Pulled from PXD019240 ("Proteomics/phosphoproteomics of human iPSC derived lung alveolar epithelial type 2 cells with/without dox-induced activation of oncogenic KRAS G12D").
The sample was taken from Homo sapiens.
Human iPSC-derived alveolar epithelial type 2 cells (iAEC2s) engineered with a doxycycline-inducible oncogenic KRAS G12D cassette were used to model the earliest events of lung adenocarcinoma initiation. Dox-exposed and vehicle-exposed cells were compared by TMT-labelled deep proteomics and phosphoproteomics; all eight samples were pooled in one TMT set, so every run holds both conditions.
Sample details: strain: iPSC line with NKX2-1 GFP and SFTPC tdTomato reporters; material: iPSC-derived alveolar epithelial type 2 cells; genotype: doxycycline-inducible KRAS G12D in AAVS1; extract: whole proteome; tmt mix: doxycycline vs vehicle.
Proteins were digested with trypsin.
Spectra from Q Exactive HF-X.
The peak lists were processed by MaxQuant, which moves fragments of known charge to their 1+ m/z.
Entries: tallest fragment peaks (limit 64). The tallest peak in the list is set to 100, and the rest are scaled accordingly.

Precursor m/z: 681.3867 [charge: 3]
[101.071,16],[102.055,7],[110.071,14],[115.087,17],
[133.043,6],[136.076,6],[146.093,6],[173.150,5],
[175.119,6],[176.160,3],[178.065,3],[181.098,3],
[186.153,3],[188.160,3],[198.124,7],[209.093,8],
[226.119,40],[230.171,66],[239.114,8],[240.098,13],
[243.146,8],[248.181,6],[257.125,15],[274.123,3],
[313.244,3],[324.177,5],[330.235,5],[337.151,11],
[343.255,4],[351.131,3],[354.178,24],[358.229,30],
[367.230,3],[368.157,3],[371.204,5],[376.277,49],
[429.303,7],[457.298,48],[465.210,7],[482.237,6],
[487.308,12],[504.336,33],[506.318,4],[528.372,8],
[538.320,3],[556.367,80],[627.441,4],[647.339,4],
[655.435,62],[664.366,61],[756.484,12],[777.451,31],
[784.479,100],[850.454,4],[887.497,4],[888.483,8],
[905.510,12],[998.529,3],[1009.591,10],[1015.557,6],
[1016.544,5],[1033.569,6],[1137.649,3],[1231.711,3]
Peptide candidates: {"(tmt)-QVVVEPQQQLC(cam)QK(tmt)": "99%"}
Mods: a TMT 6/10/11-plex tag on the N-terminus, carbamidomethylation on C11 and a TMT 6/10/11-plex tag on K13
Precursor error: -0.6 ppm
Explained intensity: 81%
Order not fixed by the main ion series: P6-Q7
Peaks accounted for:
- 101.071: immonium Q
- 102.055: immonium E
- 133.043: immonium C(cam)
- 198.124: internal PQ-28
- 226.119: internal PQ
- 230.171: tag ion
- 257.125: internal QQ
- 274.123: internal LC(cam)
- 324.177: y3-17^2
- 330.235: a1
- 354.178: internal PQQ
- 358.229: b1
- 376.277: y1
- 429.303: a2
- 457.298: b2
- 482.237: internal PQQQ
- 487.308: y2-17
- 504.336: y2
- 528.372: a3
- 556.367: b3
- 627.441: a4
- 647.339: y3-17
- 655.435: b4
- 664.366: y3
- 756.484: a5
- 777.451: y4
- 784.479: b5
- 888.483: y5-17
- 905.510: y5
- 1009.591: b7
- 1016.544: y6-17
- 1033.569: y6
- 1137.649: b8